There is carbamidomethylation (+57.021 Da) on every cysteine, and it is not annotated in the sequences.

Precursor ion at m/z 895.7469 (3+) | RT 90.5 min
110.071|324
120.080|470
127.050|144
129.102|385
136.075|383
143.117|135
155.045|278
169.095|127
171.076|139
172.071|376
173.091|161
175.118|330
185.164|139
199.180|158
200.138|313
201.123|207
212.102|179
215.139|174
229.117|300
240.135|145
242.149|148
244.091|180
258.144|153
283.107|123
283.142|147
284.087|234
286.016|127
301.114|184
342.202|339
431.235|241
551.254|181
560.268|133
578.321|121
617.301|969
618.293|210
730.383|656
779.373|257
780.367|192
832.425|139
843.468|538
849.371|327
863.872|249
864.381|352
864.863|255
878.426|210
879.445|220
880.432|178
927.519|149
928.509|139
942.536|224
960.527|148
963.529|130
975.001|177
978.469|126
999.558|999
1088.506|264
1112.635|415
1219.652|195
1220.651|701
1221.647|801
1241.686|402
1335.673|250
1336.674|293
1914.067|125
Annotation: 175.118 (y_1 +R), 431.235 (y_3 +QQ), 617.301 (y_5 +GE), 730.383 (y_6 +L), 843.468 (y_7 +L), 942.536 (y_8 +V), 999.558 (y_9 +G), 1112.635 (y_10 +I), 1241.686 (y_11 +E), 172.071 (b_2 +GN), 301.114 (b_3 +E), 155.045 (b_2-NH3), 283.107 (b_3-H2O), 284.087 (b_3-NH3), 240.135 (int EK-H2O), 244.091 (int NE), 258.144 (int EK), 120.080 (immonium F), 136.075 (immonium Y)
Best hit: GNEDSSFGDDYEKEIGVLLGEQQR
Reliability: 99%
Runners-up: nothing close
Modified residues: none | Chemical formula: C113H173N31O45 | Error: -0.5 ppm | Explained intensity: 42% | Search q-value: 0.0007

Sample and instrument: The biological material was derived from Arabidopsis thaliana. Recorded for this sample: genotype: PRR9:PRR9-GFP transgenic; material: seedlings; treatment: blue light 40 µmol m-2 s-1; time: 5 h blue light from ZT0 (ZT5); medium: MS medium with 3% sucrose; extract: GFP-Trap immunoprecipitation of PRR9-GFP, on-bead trypsin digest. Protein digestion was performed with trypsin. Acquisition: HCD on Orbitrap Fusion Lumos.